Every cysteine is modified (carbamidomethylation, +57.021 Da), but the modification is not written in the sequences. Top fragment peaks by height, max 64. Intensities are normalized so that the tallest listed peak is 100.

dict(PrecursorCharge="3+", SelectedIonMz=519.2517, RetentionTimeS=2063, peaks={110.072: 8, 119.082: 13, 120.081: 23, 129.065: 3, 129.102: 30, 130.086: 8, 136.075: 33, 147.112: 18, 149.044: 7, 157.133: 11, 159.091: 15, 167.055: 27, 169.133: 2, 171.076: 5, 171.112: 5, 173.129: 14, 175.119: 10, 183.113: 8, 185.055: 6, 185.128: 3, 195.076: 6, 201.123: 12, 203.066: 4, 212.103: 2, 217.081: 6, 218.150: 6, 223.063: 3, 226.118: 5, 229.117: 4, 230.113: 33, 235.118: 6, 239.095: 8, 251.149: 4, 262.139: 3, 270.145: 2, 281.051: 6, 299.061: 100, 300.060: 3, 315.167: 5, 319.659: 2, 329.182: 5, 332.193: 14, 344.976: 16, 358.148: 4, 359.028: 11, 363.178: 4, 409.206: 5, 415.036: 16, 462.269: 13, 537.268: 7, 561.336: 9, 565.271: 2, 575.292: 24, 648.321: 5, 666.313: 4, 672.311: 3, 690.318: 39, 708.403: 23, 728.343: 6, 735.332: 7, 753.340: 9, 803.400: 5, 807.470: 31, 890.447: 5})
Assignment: TDKTGYSLDGWNAK (firm)
Monoisotopic mass: 1554.7314 Da
Precursor mass error: +1.2 ppm
Intensity explained: 33%
Bond coverage: 8 of 13
From protein: Protein kinase domain-containing protein (TGGT1_321650, S7VRX1)
Protein positions: 541-554
Protein's organism: Toxoplasma gondii
Order not shown by the fragments: T1-D2, K3-Y6, G10-W11
Matched peaks:
| m/z | ion |
|---|---|
| 129.102 | y1-H2O |
| 130.086 | y1-NH3 |
| 136.075 | immonium Y |
| 147.112 | y1 |
| 159.091 | immonium W |
| 201.123 | y2-NH3 |
| 217.081 | b2 |
| 218.150 | y2 |
| 315.167 | y3-NH3 |
| 332.193 | y3 |
| 358.148 | int. GWN |
| 575.292 | y5 |
| 666.313 | b6 |
| 672.311 | y6-H2O |
| 690.318 | y6 |
| 735.332 | b7-H2O |
| 753.340 | b7 |
| 803.400 | y7 |

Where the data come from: The analysed material came from Toxoplasma gondii GT1. Proteins were cut into peptides with trypsin. Instrument of acquisition: Q Exactive Plus.